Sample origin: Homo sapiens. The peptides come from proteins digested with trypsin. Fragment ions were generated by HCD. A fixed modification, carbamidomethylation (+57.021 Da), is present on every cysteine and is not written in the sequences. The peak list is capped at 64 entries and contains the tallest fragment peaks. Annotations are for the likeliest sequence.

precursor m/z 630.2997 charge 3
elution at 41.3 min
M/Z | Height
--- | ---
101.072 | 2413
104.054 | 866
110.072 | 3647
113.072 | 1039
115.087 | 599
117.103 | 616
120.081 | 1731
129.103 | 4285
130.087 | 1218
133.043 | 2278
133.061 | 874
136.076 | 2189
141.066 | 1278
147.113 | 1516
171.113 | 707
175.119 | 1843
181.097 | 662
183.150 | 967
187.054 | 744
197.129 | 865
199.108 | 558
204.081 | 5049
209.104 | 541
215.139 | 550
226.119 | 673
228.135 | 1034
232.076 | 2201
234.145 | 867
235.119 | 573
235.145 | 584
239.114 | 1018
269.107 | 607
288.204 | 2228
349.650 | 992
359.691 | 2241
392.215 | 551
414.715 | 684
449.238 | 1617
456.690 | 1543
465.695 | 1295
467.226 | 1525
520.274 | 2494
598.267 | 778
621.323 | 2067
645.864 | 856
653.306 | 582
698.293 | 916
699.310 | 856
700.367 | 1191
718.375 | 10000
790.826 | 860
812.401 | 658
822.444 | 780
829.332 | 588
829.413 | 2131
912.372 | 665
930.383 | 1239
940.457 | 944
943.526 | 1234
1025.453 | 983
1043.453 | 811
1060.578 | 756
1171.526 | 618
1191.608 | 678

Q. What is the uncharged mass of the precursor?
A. (m/z − 1.00728) × 3 = 1887.877 Da.

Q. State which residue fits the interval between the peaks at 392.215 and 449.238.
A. The gap amounts to 57.023; the matching residue is glycine (G) at residue mass 57.021.

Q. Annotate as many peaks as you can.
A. y1 +K at 147.11, y2 +S at 234.15, y4 +GT at 392.22, y5 +G at 449.24, y6 +A at 520.27, y7 +T at 621.32, y8 +P at 718.38, y8++ at 359.69, y12 at 1191.61, y16++ at 829.41, b2 +CA at 232.08, b6 at 698.29, b6++ at 349.65, b7 +M at 829.33, b8 +T at 930.38, b8++ at 465.70, b10 +LQ at 1171.53, y1-H2O at 129.10, y1-NH3 at 130.09, y8-H2O at 700.37, y9-H2O++ at 414.72, b8-H2O at 912.37, b8-H2O++ at 456.69, b9-H2O at 1025.45, a1 at 133.04, a2 at 204.08, int(PT-CO) at 171.11, int(PT-H2O) at 181.10, int(TL-H2O) at 197.13, int(PT) at 199.11, int(TL) at 215.14, int(QP) at 226.12, int(HM) at 269.11, int(SEIH) at 467.23, immonium Q at 101.07, immonium M at 104.05, immonium H at 110.07

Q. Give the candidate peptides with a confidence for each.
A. CASEIHMTLQPTAGGTSK
Reliability: very strong

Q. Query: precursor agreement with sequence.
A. Since the calculated m/z is 630.3012, the error works out to -2.4 ppm.

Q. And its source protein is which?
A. Nesprin-2 (SYNE2, Q8WXH0), residues 1032 to 1049.

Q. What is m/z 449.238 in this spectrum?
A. The peak at m/z 449.238 belongs to y5, i.e. the last 5 residues (GGTSK), charge 1+.